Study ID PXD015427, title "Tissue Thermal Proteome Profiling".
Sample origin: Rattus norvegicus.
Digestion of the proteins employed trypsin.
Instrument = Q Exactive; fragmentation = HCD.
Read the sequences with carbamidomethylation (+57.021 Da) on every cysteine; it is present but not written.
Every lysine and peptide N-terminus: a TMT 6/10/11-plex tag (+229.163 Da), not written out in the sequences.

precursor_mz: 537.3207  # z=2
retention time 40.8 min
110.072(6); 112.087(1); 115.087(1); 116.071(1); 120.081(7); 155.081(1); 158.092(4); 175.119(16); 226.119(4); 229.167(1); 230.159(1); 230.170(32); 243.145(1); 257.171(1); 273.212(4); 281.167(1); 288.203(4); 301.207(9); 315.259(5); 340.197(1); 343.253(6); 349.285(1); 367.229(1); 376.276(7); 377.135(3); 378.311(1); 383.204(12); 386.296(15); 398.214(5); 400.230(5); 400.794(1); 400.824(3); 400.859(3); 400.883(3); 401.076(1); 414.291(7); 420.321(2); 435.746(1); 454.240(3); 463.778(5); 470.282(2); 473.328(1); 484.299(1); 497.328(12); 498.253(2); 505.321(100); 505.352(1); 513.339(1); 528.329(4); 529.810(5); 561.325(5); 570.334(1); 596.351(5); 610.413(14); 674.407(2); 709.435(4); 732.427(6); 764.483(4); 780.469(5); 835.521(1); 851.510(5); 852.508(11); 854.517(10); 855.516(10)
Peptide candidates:
1. AIM[Oxidation]LPGAR (very high, 98%)
Modifications: oxidation on M3 | Chemical formula: C44[13C]4H85N12[15N]O12S | Calculated monoisotopic mass: 1072.6266 Da | Error: +0.2 ppm | Share of listed intensity explained: 63% | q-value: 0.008 | Neutral mass: 1072.627 Da | Stretches of unproven order: P5-A7
Assigned peaks: 112.087 = imm R-NH3, 158.092 = y1-NH3, 175.119 = y1, 230.170 = cleaved tag, 273.212 = a1, 301.207 = b1, 383.204 = y4-NH3, 386.296 = a2, 400.230 = y4, 414.291 = b2, 497.328 = b3-CH4SO, 505.321 = p-CH4SO++, 561.325 = b3, 596.351 = y6-CH4SO, 610.413 = b4-CH4SO, 674.407 = b4, 709.435 = y7-CH4SO, 764.483 = b6-CH4SO, 835.521 = b7-CH4SO